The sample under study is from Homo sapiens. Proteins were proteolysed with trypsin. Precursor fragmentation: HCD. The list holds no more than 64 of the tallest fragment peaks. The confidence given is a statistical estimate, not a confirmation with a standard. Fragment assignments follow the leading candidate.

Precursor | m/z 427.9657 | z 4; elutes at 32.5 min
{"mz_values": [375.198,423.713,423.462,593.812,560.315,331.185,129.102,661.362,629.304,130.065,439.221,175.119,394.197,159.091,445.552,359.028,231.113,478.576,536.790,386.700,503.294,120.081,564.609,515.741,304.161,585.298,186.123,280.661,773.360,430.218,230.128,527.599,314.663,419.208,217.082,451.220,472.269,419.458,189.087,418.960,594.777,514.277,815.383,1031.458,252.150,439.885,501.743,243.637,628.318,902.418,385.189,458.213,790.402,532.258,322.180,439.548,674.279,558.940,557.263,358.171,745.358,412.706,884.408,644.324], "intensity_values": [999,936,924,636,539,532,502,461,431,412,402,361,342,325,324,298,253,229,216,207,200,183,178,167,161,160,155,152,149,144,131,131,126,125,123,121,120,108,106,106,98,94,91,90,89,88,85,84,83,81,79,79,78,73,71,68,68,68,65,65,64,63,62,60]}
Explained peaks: 175.119: y1 +R, 304.161: y2 +E, 503.294: y4 +KA, 252.150: y4(2+), 560.315: y5 +G, 280.661: y5(2+), 661.362: y6 +T, 331.185: y6(2+), 790.402: y7 +E, 439.221: y8(2+) +S, 532.258: y9(2+) +W, 478.576: y12(3+) +VRD, 527.599: y13(3+) +F, 375.198: b3 +QFV, 445.552: b11(3+), 243.637: y4-NH3(2+), 322.180: y6-H2O(2+), 386.700: y7-H2O(2+), 430.218: y8-H2O(2+), 514.277: b4-NH3, 628.318: b5-H2O, 629.304: b5-NH3, 314.663: b5-H2O(2+), 815.383: b6-NH3, 902.418: b7-NH3, 451.220: b7-H2O(2+), 1031.458: b8-NH3, 515.741: b8-H2O(2+), 594.777: b10-H2O(2+), 423.462: prec-H2O(4+), 423.713: prec-NH3(4+), 186.123: GK internal, 189.087: SE-CO internal, 217.082: SE internal, 458.213: RDW internal, 120.081: Imm-F, 159.091: Imm-W
Matches:
1) QFVRDWSETGKAER, probability 99%
Mods: none
Precursor mass error: +0.5 ppm
Bonds covered: 12 of 13
From protein: Carnosine N-methyltransferase (CARNMT1, Q8N4J0)
Protein's organism: Homo sapiens
Measured neutral mass: 1707.834 Da